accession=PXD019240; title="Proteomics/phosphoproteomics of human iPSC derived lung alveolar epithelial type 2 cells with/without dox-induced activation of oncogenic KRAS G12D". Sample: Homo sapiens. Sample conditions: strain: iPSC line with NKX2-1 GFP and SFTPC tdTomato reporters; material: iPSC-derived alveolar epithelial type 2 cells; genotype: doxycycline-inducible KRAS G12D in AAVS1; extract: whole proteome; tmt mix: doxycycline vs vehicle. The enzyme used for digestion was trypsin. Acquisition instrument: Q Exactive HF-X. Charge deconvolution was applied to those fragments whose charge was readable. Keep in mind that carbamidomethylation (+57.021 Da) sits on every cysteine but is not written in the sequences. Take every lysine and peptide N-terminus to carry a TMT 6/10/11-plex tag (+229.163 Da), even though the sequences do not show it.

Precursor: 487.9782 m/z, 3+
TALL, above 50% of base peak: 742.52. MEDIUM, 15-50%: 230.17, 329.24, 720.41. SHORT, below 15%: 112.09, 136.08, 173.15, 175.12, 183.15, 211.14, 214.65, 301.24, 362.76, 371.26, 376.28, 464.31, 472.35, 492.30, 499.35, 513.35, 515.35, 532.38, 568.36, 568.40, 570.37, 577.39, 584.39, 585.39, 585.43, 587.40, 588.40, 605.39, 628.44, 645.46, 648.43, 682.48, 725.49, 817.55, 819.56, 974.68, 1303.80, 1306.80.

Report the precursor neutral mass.
Using (m/z − 1.00728) × 3, the mass is 1460.913 Da.

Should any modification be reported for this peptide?
Negative.

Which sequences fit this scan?
#1 VYIDPLKR	0.99

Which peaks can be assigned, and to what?
175.12 -> y1, 532.38 -> y2, 645.46 -> y3, 742.52 -> y4, 329.24 -> b1, 492.30 -> b2, 605.39 -> b3, 720.41 -> b4, 515.35 -> y2-NH3, 628.44 -> y3-NH3, 725.49 -> y4-NH3, 301.24 -> a1, 464.31 -> a2, 577.39 -> a3, 183.15 -> PL-CO internal, 211.14 -> PL internal, 568.40 -> PLK internal, 112.09 -> imm R-NH3, 136.08 -> imm Y, 230.17 -> tag ion

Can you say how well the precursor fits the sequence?
Expected m/z 487.9780; deviation +0.5 ppm.